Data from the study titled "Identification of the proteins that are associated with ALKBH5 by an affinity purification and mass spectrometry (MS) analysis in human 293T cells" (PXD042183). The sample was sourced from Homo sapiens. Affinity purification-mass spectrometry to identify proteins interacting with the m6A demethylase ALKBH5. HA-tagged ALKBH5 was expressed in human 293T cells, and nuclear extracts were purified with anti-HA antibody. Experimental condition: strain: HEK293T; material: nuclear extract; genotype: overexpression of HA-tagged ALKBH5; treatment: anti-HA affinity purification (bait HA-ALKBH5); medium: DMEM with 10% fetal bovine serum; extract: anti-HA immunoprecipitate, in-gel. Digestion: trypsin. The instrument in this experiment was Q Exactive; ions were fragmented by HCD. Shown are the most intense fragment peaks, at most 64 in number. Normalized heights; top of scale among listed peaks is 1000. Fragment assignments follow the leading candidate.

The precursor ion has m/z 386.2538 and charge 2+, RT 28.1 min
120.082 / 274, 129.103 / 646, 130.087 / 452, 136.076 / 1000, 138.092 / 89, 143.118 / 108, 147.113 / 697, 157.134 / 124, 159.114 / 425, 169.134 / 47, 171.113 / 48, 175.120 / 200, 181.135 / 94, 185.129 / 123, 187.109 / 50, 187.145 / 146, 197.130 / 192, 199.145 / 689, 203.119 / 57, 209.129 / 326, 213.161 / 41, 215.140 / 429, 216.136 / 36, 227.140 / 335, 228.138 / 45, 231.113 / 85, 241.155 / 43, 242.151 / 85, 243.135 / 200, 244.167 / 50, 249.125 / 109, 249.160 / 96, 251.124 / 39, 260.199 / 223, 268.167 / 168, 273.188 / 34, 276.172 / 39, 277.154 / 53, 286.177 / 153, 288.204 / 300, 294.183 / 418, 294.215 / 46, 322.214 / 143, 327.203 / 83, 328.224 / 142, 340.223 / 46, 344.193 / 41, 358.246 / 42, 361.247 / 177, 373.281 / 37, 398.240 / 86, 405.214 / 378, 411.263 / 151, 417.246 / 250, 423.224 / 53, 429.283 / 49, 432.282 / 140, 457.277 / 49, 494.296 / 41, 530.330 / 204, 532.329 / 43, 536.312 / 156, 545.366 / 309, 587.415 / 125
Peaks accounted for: 147.113 y1, 199.145 a2, 129.103 y1-H2O, 130.087 y1-NH3, 227.140 b2, 209.129 b2-H2O, 545.366 y5, 260.199 y2, 361.247 y3, 268.167 int(TLA-H2O), 286.177 int(TLA), 411.263 b4, 322.214 b3-H2O, 432.282 y4, 340.223 b3, 494.296 b5-H2O, 273.188 y5^2
Best candidate: [Delta:H(2)C(2)]-VTLATLK 0.85
Monoisotopic mass: 770.4902 Da; Bonds covered: 5 of 6; Source protein: Nucleophosmin (NPM1, P06748); Position in protein: 74-80; Taxon: Homo sapiens; Observed mass: 770.493 Da